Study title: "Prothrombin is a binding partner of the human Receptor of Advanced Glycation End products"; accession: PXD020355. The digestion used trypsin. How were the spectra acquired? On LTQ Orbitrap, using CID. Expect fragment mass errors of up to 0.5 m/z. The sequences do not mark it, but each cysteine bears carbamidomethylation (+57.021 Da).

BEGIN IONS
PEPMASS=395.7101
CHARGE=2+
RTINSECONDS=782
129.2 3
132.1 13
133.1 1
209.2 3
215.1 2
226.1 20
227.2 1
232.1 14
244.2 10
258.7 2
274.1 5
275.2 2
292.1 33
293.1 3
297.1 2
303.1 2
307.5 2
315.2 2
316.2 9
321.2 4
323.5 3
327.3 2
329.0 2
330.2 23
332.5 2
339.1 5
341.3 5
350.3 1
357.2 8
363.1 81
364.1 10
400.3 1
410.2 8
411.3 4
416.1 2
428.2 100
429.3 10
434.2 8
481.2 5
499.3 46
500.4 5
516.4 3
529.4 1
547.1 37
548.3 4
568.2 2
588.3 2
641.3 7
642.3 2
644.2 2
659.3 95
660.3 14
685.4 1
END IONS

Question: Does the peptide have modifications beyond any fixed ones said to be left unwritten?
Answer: No, there is none to report.

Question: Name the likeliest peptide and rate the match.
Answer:
  DKLAACL, 99%

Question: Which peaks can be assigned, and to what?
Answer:
132.1  y1
226.1  b2-H2O
244.2  b2
274.1  y2-H2O
292.1  y2
330.2  b6++
339.1  b3-H2O
357.2  b3
363.1  y3
364.1  y3 13C
410.2  b4-H2O
416.1  y4-H2O
428.2  b4
429.3  b4 13C
434.2  y4
481.2  b5-H2O
499.3  b5
500.4  b5 13C
547.1  y5
548.3  y5 13C
641.3  b6-H2O
659.3  b6
660.3  b6 13C

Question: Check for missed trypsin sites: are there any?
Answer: Missed sites: 1, after K2.

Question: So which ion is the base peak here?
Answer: At m/z 428.2: b4, corresponding to the first 4 residues (DKLA), charge 1+.

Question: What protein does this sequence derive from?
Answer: Prothrombin (F2, P00734), residues 98 to 104.

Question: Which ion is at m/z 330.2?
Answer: m/z 330.2 represents b6++, namely the first 6 residues (DKLAAC), charge 2+.